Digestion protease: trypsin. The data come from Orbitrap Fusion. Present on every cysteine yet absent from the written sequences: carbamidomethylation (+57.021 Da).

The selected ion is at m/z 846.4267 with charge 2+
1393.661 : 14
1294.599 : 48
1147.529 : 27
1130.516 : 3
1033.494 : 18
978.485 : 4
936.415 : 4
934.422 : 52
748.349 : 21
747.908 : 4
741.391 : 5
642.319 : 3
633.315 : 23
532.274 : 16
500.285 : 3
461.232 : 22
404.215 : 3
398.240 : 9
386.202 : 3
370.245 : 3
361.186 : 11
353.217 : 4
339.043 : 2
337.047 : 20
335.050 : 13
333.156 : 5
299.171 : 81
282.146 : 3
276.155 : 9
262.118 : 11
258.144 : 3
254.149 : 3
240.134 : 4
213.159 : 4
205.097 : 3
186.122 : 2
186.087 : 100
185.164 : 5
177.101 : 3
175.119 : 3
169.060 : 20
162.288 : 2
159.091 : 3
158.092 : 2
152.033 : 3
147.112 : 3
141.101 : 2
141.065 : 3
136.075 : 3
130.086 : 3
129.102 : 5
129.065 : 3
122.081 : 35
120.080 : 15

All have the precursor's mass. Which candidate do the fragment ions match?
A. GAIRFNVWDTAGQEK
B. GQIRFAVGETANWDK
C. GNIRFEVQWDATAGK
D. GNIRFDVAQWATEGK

Option A. Count the b and y ions that match: 12 for A, 4 for B, 2 for C and 1 for D.

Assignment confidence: very strong, 99%
Marked peaks: immonium F = 120.080; b2 = 129.065; y1-18 = 129.102; y1-17 = 130.086; y1 = 147.112; int. GQ-28 = 158.092; immonium W = 159.091; int. GQ = 186.087; y2-18 = 258.144; int. FN = 262.118; y2 = 276.155; int. FNV = 361.186; y3-18 = 386.202; y3 = 404.215; y4 = 461.232; y5 = 532.274; y6 = 633.315; b7-17 = 741.391; y7 = 748.349; y8 = 934.422; y9 = 1033.494; y10-17 = 1130.516; y10 = 1147.529; y11 = 1294.599